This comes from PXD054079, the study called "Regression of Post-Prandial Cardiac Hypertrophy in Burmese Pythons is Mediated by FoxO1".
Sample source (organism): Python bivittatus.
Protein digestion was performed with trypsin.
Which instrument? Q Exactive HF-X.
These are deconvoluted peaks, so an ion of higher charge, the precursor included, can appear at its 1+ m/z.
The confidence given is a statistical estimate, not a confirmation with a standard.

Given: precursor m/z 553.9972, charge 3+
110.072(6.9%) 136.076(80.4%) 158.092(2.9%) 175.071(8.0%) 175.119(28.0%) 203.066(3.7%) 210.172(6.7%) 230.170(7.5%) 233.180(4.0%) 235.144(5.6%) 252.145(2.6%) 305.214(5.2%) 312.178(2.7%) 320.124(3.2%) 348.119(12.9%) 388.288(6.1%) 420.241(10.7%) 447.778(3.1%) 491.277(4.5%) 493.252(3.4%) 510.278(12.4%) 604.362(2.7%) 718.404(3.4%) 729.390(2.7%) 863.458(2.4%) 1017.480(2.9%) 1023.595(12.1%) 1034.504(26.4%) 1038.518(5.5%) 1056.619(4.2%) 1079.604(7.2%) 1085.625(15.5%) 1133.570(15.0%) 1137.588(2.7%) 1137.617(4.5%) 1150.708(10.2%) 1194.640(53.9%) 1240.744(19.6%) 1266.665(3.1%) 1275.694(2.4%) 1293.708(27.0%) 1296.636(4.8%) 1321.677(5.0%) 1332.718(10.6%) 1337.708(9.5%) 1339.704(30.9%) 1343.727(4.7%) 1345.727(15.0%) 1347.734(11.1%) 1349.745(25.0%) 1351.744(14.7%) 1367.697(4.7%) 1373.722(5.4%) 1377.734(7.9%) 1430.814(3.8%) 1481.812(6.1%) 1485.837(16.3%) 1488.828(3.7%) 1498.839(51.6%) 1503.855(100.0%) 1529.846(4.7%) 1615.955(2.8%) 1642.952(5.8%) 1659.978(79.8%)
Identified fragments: {"110.072": "imm(H)", "158.092": "y1-17", "175.119": "y1", "305.214": "tag ion", "312.178": "y2", "420.241": "b1", "491.277": "b2", "493.252": "y4-17", "510.278": "y4", "604.362": "b3", "718.404": "b4", "1056.619": "y6", "1150.708": "b5", "1240.744": "y8", "1659.978": "parent"}
Best hit: [+304.2071]-DALNK[+304.2071]PTHR
Estimated probability: 90%
Modifications: a TMTpro tag on the N-terminus and a TMTpro tag on K5 | Calculated mass: 1658.9713 Da | Error: -0.9 ppm | Explained intensity: 23% | Backbone bonds with an ion: 7 of 8 | Protein match: Alpha-1-syntrophin (SNTA1, A0A9F2WJG2) | Residues: 317-325 | Order not shown by the fragments: P6-T7